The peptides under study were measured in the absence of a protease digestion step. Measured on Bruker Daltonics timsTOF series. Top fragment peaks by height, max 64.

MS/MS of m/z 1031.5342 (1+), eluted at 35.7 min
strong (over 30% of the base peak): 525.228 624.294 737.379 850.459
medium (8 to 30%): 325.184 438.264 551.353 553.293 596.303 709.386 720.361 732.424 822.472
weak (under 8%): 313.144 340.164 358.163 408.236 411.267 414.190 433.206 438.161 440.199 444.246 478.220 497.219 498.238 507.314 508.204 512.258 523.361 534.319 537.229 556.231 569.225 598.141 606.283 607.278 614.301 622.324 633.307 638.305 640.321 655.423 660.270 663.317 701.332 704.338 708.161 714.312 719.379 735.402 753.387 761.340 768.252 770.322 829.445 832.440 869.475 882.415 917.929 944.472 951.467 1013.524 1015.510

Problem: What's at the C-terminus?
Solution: Tyrosine (Y)

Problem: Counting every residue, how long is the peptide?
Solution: Its length is 9 residues.

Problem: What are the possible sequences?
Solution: PSDPQVILY (prob. 99%)

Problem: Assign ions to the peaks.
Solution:
737.379 b7
624.294 b6
850.459 b8
525.228 b5
596.303 a6
438.264 int(PQVI)
551.353 int(PQVIL)
732.424 y6
325.184 int(PQV)
709.386 a7
822.472 a8
720.361 b7-NH3
832.440 b8-H2O
606.283 b6-H2O
829.445 y7-H2O
508.204 b5-NH3
507.314 y4
1013.524 precursor-H2O

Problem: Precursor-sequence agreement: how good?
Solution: The theoretical m/z is 1031.5408, which gives an error of -6.4 ppm.

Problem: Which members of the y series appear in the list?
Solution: y4 and y6.

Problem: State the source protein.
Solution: Tetratricopeptide repeat protein 7A (TTC7A, Q9ULT0), residues 529 to 537.

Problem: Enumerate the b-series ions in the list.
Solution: b5, b6, b7 and b8.